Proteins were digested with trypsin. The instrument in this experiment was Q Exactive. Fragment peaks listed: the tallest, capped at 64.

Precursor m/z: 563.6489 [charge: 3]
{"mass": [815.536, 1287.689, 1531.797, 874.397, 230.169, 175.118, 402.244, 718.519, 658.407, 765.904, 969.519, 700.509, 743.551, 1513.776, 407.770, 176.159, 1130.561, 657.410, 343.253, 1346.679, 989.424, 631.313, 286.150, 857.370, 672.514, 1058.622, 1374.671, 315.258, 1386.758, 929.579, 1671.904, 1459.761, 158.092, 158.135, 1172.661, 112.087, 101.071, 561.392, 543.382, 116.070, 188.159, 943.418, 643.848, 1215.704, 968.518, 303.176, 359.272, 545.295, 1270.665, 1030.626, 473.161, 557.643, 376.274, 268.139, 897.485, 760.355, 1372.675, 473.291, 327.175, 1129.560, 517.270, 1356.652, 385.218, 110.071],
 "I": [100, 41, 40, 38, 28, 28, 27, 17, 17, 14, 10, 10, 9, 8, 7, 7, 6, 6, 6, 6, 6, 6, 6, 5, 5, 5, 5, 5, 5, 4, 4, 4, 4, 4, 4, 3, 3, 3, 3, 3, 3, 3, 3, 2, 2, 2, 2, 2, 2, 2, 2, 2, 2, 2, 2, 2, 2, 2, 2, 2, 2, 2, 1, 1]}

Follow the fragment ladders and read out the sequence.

The neutral mass calculated from the precursor m/z 563.6489 and charge 3+ is 1687.925 Da.

y ladder (C-terminus first), start = water + proton (19.018):
y1 175.118: +156.100 = R
y2 303.176: +128.058 = Q
y3 402.244: +99.068 = V
y4 517.270: +115.026 = D
y5 631.313: +114.043 = N
y6 760.355: +129.042 = E
y7 874.397: +114.042 = N
y8 989.424: +115.027 = possibly D
y9 1346.679: +357.255 = K(+229.16)
Gap between the last y ion and the whole peptide (MH+): 342.25 = L/I with the terminal +229.16

Start at 1.007 (a proton) and follow the b series from the N-terminus:
b1 343.253: +342.246 = L/I with the terminal +229.16
b2 700.509: +357.256 = K(+229.16)
b3 815.536: +115.027 = possibly D
b4 929.579: +114.043 = N
b5 1058.622: +129.043 = E
b6 1172.661: +114.039 = N
b7 1287.689: +115.028 = D
b8 1386.758: +99.069 = V
MH+ less water exceeds the last b ion by 284.16, corresponding to possibly Q + R

What the steps support is (tmt)-LK(tmt){115.027}NENDVQR; they leave the rest open. Read L as L or I.

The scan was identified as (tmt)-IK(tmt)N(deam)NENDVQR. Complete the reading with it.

N(deam) weighs 115.027, for the gap of 115.027.
The peptide's calculated mass is 1687.926 Da.

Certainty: 99%
Matched peaks: 101.071 -> imm. Q, 112.087 -> imm. R-NH3, 158.092 -> y1-NH3, 175.118 -> y1, 230.169 -> whole tag, 286.150 -> y2-NH3, 303.176 -> y2, 315.258 -> a1, 343.253 -> b1, 385.218 -> y3-NH3, 402.244 -> y3, 473.161 -> int. N(deam)NEN, 473.291 -> int. K(tmt)N(deam), 517.270 -> y4, 557.643 -> precursor-H2O+++, 631.313 -> y5, 672.514 -> a2, 700.509 -> b2, 760.355 -> y6, 815.536 -> b3, 857.370 -> y7-NH3, 874.397 -> y7, 929.579 -> b4, 989.424 -> y8, 1030.626 -> a5, 1058.622 -> b5, 1172.661 -> b6, 1270.665 -> b7-NH3, 1287.689 -> b7, 1346.679 -> y9, 1386.758 -> b8